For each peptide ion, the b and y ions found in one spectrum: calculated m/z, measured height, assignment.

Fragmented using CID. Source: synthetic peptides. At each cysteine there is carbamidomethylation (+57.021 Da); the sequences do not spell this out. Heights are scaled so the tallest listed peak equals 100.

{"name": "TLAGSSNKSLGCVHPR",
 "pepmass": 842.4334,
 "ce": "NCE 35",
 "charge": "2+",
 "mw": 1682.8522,
 "peak_mz": [925.467, 735.368, 725.351, 1412.695, 272.172, 409.231, 791.910, 759.400, 1053.562, 959.516, 706.851, 668.330, 755.378, 671.338, 1254.637, 1167.605, 527.285, 463.237, 508.299, 584.306, 1275.636, 699.849, 1469.728, 1341.669, 588.788, 1398.691, 480.261, 1176.568, 638.322, 1509.748, 343.198, 1016.537, 430.230, 286.176, 838.435, 517.262],
 "RelativeIntensity": [100, 77, 60, 37, 35, 25, 21, 20, 20, 20, 18, 17, 16, 16, 16, 15, 11, 11, 9, 9, 7, 7, 7, 6, 5, 5, 4, 3, 3, 3, 3, 3, 2, 2, 2, 1],
 "ann": ["y(8)", "y(14)++", "y(6)", "b(14)", "y(2)", "y(3)", "y(15)++", "b(8)", "y(9)", "b(10)", "b(14)++", "y(5)", "b(15)++", "y(12)++", "y(11)", "y(10)", "y(9)++", "y(8)++", "y(4)", "y(10)++", "b(13)", "y(13)++", "y(14)", "y(12)", "b(12)++", "y(13)", "b(10)++", "b(12)", "b(13)++", "b(15)", "b(4)", "b(11)", "b(5)", "b(3)", "y(7)", "b(6)"]}

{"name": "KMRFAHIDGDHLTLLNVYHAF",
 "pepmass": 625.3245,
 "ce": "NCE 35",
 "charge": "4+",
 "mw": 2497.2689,
 "peak_mz": [778.404, 654.684, 654.817, 508.258, 750.357, 750.386, 528.774, 586.287, 818.425, 537.246, 864.441, 863.441, 583.647, 474.575, 711.359, 754.725, 790.732, 931.988, 874.967, 386.208, 1077.573, 436.880, 771.408, 981.523, 976.525, 636.314, 442.750, 645.995, 747.052, 443.243, 374.182, 576.630, 807.899, 538.935, 539.290, 500.263, 500.593, 1063.054, 932.971, 237.123, 432.224, 488.766, 664.362, 634.349, 721.875, 391.194, 481.586, 884.492, 999.519, 318.661, 416.244, 333.845, 282.160, 1171.568, 968.489, 260.143, 212.121, 317.678, 269.126, 1190.657, 1421.711, 1185.594, 1327.716, 1499.764, 621.661, 1131.584],
 "RelativeIntensity": [100, 84, 84, 72, 50, 50, 48, 36, 29, 26, 26, 23, 21, 19, 18, 18, 15, 15, 14, 14, 12, 12, 12, 12, 12, 12, 11, 10, 10, 8, 7, 7, 7, 6, 6, 6, 6, 6, 5, 5, 5, 5, 5, 4, 4, 4, 3, 2, 2, 2, 2, 1, 1, 1, 1, 1, 1, 1, 1, 1, 1, 1, 1, 1, 1, 1],
 "ann": ["b(20)+++", "b(17)+++", "b(11)++", "b(13)+++", "y(6)", "y(13)++", "b(9)++", "b(10)++", "b(14)++", "y(4)", "y(15)++", "y(7)", "b(15)+++", "b(12)+++", "b(12)++", "b(19)+++", "y(20)+++", "b(16)++", "b(15)++", "b(6)++", "y(9)", "b(11)+++", "b(6)", "b(17)++", "y(8)", "y(5)", "b(7)++", "y(17)+++", "y(19)+++", "y(11)+++", "y(3)", "y(15)+++", "y(14)++", "y(14)+++", "y(9)++", "b(8)++", "y(13)+++", "b(18)++", "y(16)++", "y(2)", "y(7)++", "y(8)++", "y(11)++", "b(5)", "y(12)++", "b(10)+++", "y(12)+++", "b(7)", "b(8)", "y(5)++", "b(3)", "b(8)+++", "b(4)++", "b(10)", "y(17)++", "b(2)", "b(5)+++", "b(5)++", "y(4)++", "y(10)", "b(12)", "y(20)++", "y(11)", "y(13)", "b(16)+++", "b(19)++"]}

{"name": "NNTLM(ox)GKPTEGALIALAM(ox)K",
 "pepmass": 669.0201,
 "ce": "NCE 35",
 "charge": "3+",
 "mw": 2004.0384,
 "peak_mz": [549.307, 662.391, 764.395, 478.269, 615.793, 615.842, 775.377, 775.475, 728.877, 838.460, 888.984, 781.918, 929.974, 708.400, 590.260, 903.533, 820.937, 365.185, 647.282, 856.456, 872.429, 294.148, 846.512, 551.763, 580.274, 229.093, 330.141, 443.225, 1230.578, 1230.676, 452.270, 1032.576, 516.792, 679.889, 567.315, 388.192, 388.241, 423.760, 973.477, 487.242, 1102.520, 1343.662, 1133.623, 1159.541, 275.157, 1358.771, 1527.784],
 "RelativeIntensity": [100, 97, 80, 73, 70, 70, 59, 59, 59, 43, 37, 34, 32, 30, 29, 27, 27, 26, 25, 19, 16, 14, 13, 13, 12, 10, 9, 8, 6, 6, 6, 5, 5, 5, 4, 4, 4, 3, 3, 3, 2, 2, 2, 2, 1, 1, 1],
 "ann": ["y(5)", "y(6)", "b(15)++", "y(4)", "b(12)++", "y(12)++", "b(7)", "y(7)", "b(14)++", "y(16)++", "y(17)++", "y(15)++", "b(18)++", "y(14)++", "b(5)", "y(9)", "b(16)++", "y(3)", "b(6)", "b(17)++", "b(8)", "y(2)", "y(8)", "b(10)++", "b(11)++", "b(2)", "b(3)", "b(4)", "b(12)", "y(12)", "y(9)++", "y(10)", "y(10)++", "y(13)++", "y(11)++", "b(7)++", "y(7)++", "y(8)++", "b(9)", "b(9)++", "b(10)", "b(13)", "y(11)", "b(11)", "y(5)++", "y(13)", "b(15)"]}